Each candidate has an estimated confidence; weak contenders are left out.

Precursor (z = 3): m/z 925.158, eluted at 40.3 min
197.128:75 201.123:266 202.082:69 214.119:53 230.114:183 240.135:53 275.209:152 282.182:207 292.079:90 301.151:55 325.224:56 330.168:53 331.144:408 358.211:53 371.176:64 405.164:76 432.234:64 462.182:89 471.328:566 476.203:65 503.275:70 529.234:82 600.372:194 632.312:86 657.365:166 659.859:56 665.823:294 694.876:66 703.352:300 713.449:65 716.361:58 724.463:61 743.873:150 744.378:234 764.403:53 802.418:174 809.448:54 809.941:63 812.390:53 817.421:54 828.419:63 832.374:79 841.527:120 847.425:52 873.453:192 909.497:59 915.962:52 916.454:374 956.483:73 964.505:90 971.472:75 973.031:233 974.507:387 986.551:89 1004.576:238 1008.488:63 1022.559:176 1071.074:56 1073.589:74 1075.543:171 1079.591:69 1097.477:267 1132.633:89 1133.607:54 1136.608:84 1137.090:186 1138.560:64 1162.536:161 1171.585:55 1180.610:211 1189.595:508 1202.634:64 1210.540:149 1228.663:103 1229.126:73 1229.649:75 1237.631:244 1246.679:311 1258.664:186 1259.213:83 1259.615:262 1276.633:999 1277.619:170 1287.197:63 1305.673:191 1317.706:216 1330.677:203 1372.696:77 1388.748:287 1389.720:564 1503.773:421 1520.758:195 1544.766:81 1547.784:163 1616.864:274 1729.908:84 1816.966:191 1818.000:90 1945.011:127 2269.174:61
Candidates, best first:
  ISVNSNNVQSLLDAANQYQIEPVKK picked at isotope +1 (60%)
  ISVNSN[+0.9840]NVQSLLDAANQYQIEPVKK (25%)
Precursor neutral mass: 2772.452 Da (M+1 peak)
Marked peaks for the first candidate:
201.123,b2
275.209,y2
282.182,b3-H2O
301.151,int SVN
325.224,int PVK
471.328,y4
600.372,y5
694.876,y12++
713.449,y6
743.873,y13-NH3++
744.378,y13-NH3++ iso1
828.419,b8
841.527,y7
956.483,b9
964.505,y17-NH3++
973.031,y17++
986.551,y8-H2O
1004.576,y8
1022.559,y18++
1071.074,y19-NH3++
1079.591,y19++
1132.633,y9
1136.608,y20++
1171.585,y21-NH3++
1228.663,y10-H2O
1229.649,y10-NH3
1246.679,y10
1317.706,y11
1388.748,y12
1503.773,y13
1616.864,y14
1816.966,y16
1945.011,y17
Looks chimeric with: AVC[+57.0215]MLSNTTAVAEAWAR, 2+, precursor 925.95. Ions: b3 331.144, y3 432.234, b4 462.182, y4 503.275, y5 632.312, y6 703.352, y7 802.418, y8 873.453, y9 974.507, y11 1189.595, y12 1276.633, y14 1520.758

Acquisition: Species sampled: Homo sapiens. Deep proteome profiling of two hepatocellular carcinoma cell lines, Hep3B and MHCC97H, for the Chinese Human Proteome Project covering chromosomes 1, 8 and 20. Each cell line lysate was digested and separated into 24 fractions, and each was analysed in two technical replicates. Sample conditions: run type: fraction series; strain: Hep3B; material: cells; health: hepatocellular carcinoma; method: Q Exactive, data-dependent LC-MS/MS; fraction: fraction 14. Fragmentation type: HCD.